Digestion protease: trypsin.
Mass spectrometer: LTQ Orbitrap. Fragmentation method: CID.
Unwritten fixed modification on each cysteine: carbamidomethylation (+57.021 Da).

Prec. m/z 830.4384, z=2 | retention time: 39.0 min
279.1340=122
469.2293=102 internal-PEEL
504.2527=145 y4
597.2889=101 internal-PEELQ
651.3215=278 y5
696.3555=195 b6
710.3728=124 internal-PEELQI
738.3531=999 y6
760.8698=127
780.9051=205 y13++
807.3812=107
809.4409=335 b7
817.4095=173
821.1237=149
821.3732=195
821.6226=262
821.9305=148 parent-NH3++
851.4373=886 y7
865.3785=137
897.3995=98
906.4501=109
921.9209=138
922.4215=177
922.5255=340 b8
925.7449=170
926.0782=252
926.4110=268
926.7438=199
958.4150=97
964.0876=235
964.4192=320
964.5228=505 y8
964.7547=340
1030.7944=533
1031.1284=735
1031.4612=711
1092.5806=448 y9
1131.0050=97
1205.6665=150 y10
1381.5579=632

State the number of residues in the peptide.
14 residues long.

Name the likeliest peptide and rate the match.
- VPEELQIISFNNTR | 99%

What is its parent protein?
Catabolite control protein A (ccpA, P67655), residues 262 to 275.